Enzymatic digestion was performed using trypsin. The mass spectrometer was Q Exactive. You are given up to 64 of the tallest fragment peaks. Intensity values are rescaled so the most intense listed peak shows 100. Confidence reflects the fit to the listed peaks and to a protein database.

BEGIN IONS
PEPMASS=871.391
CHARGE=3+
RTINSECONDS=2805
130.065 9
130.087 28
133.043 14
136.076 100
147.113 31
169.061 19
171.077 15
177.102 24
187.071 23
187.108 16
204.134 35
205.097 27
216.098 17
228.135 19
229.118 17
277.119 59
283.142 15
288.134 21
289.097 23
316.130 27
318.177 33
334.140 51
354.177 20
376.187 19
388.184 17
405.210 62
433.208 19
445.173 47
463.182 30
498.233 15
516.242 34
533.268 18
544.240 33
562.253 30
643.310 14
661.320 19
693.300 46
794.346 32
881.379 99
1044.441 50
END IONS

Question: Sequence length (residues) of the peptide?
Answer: 24 residues.

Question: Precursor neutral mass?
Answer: 2611.151 Da, obtained as 3 × (m/z − 1.00728).

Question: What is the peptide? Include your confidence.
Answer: EGFEVVQGSVSSTNFYSTC[+57.0215]QSNGK
Match probability: 0.99

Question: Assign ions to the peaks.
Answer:
| m/z | ion |
|---|---|
| 130.087 | y1-NH3 |
| 133.043 | immonium C(cam) |
| 136.076 | immonium Y |
| 147.113 | y1 |
| 169.061 | b2-H2O |
| 177.102 | int(GF-CO) |
| 187.071 | b2 |
| 187.108 | y2-NH3 |
| 204.134 | y2 |
| 205.097 | int(GF) |
| 216.098 | int(TN) |
| 228.135 | int(VQ) |
| 229.118 | int(EV) |
| 277.119 | int(FE) |
| 289.097 | int(C[+57.0215]Q) |
| 316.130 | b3-H2O |
| 318.177 | y3 |
| 334.140 | b3 |
| 376.187 | int(FEV) |
| 388.184 | y4-NH3 |
| 405.210 | y4 |
| 433.208 | int(GFEV) |
| 445.173 | b4-H2O |
| 463.182 | b4 |
| 516.242 | y5-NH3 |
| 533.268 | y5 |
| 544.240 | b5-H2O |
| 562.253 | b5 |
| 643.310 | b6-H2O |
| 661.320 | b6 |
| 693.300 | y6 |
| 794.346 | y7 |
| 881.379 | y8 |
| 1044.441 | y9 |

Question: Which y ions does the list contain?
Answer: y1, y2, y3, y4, y5, y6, y7, y8 and y9.

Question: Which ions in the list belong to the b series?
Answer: b2, b3, b4, b5 and b6.

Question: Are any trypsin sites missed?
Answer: Missed sites: 0.

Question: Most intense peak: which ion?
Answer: The annotation at m/z 136.076 is immonium Y, which stands for the immonium ion of tyrosine.